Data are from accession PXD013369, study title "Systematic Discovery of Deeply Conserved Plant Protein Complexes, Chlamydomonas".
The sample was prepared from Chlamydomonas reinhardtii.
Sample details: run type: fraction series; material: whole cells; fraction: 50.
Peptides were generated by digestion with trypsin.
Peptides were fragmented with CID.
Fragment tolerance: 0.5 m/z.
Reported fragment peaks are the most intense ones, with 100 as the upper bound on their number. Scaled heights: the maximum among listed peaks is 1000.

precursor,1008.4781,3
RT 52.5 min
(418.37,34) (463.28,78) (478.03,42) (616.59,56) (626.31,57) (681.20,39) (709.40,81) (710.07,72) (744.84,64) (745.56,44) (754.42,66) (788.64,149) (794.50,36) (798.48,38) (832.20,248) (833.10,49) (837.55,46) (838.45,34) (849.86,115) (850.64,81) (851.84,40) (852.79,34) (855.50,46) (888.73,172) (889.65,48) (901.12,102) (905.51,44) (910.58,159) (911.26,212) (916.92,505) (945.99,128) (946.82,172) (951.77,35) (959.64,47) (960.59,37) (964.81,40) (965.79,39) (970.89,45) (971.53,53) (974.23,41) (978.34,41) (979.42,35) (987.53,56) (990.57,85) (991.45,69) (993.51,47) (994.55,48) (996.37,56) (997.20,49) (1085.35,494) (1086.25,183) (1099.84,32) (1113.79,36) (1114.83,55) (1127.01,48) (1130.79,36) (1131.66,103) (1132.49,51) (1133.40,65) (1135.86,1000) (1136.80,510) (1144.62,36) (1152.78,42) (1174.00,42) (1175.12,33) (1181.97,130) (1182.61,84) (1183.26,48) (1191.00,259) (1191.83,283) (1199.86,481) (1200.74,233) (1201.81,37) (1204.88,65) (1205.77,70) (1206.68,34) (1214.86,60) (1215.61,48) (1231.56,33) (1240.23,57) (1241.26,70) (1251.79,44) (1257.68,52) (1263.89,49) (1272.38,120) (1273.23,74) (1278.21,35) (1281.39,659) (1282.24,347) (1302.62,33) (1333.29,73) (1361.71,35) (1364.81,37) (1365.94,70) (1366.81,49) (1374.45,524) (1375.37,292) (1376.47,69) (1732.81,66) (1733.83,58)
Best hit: IYWYQTYDDLSSAGEGGYRPALGADVR (prob. 99%)
Mods: none | Chemical formula: C136H195N35O44 | Calculated mass: 3022.4097 Da | Error: +0.9 ppm | Cleavages seen: 12 of 26 | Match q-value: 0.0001 | Species: Chlamydomonas reinhardtii | Measured neutral mass: 3022.412 Da
Peak annotations: 463.28 b3, 626.31 b4, 709.40 y14++, 744.84 y15++, 754.42 b5, 788.64 y16++, 798.48 y8, 832.20 y17++ or b14++, 855.50 b6, 888.73 y18++, 910.58 y25-H2O+++, 945.99 y19++, 990.57 a7, 1085.35 y21++, 1133.40 b8, 1135.86 y22++, 1191.00 y23-H2O++ or y23-NH3++, 1199.86 y23++, 1272.38 y24-H2O++, 1281.39 y24++, 1361.71 b10, 1374.45 y25++